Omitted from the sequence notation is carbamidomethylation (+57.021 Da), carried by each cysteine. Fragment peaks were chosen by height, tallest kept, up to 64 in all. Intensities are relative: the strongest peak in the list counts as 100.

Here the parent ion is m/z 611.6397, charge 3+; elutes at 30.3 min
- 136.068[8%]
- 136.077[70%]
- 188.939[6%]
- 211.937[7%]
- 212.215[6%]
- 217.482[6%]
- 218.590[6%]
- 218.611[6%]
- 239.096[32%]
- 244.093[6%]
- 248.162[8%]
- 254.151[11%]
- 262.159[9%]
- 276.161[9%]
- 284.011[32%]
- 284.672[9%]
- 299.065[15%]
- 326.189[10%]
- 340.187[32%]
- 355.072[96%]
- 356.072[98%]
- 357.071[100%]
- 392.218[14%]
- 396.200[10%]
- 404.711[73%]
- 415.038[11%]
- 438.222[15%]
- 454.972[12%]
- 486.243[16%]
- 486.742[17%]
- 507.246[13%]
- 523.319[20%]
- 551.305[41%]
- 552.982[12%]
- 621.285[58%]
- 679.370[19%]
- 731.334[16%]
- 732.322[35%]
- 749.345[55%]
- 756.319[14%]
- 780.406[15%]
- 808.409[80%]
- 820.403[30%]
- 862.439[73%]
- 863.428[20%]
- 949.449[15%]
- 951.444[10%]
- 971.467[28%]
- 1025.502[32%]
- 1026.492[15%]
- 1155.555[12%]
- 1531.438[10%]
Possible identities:
* RHGSLQEYLQNDTGSK, 99%
Elemental formula: C76H121N25O28
Calculated monoisotopic mass: 1831.8813 Da
Intensity explained: 53%
Protein match: Tyrosine-protein kinase FRK (FRK, P42685)
Position in protein: 310-325
Precursor neutral mass: 1831.897 Da
Interpreted peaks:
136.08  Y immonium
276.16  b5²⁺
340.19  b6²⁺
392.22  y4
396.20  b7-NH3²⁺
404.71  b7²⁺
438.22  b4
486.24  b8²⁺
486.74  b8²⁺ M+1
507.25  y5
523.32  a5
551.31  b5
621.29  y6
679.37  b6
731.33  y7-H2O
732.32  y7-NH3
749.35  y7
808.41  b7
862.44  y8
971.47  b8
1025.50  y9

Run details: The sample material stems from Homo sapiens. How were the ions fragmented? By HCD.